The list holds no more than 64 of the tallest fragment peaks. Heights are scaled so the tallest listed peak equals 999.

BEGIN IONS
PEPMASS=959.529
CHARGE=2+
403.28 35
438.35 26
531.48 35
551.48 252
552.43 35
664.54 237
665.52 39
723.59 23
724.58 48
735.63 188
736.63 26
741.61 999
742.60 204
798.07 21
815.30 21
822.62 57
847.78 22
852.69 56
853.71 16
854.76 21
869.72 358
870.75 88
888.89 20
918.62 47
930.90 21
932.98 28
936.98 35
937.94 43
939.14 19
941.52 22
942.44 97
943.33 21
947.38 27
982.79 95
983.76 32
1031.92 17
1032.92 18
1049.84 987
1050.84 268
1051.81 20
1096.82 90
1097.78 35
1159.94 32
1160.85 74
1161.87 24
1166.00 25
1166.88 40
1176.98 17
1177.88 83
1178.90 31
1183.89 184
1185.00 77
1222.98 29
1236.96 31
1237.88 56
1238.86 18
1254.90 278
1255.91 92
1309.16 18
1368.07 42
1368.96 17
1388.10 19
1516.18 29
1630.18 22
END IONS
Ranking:
  (-17.03)-QIVNLIASNIQPLQNGGR, 0.99
Calculated monoisotopic mass: 1917.0432 Da | Cleavages seen: 13 of 17 | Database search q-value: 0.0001
Annotation:
403.28	y4
438.35	b4
531.48	y5
551.48	b5
552.43	b5 isotope
664.54	b6
665.52	b6 isotope
723.59	y7-H2O
724.58	y7-NH3
735.63	b7
736.63	b7 isotope
741.61	y7
742.60	y7 isotope
798.07	y15^2
822.62	b8
847.78	y16^2
852.69	y8-NH3
853.71	y8-NH3 isotope
869.72	y8
870.75	y8 isotope
982.79	y9
983.76	y9 isotope
1049.84	b10
1050.84	b10 isotope
1096.82	y10
1097.78	y10 isotope
1159.94	b11-H2O
1160.85	b11-NH3
1161.87	b11-NH3 isotope
1166.88	y11-NH3
1177.88	b11
1178.90	b11 isotope
1183.89	y11
1185.00	y11 isotope
1236.96	y12-H2O
1237.88	y12-NH3
1238.86	y12-NH3 isotope
1254.90	y12
1255.91	y12 isotope
1368.07	y13
1368.96	y13 isotope
1388.10	b13
1516.18	b14
1630.18	b15

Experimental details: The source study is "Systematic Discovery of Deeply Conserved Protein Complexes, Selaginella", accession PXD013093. Species: Selaginella moellendorffii. Sample conditions: run type: fraction series; material: green tissue; extract: native protein extract, size exclusion chromatography; fraction: SEC fraction 26. Protein cleavage by trypsin. These spectra were measured on Orbitrap Fusion Lumos. The fragment scans are low resolution (about ±0.5 m/z).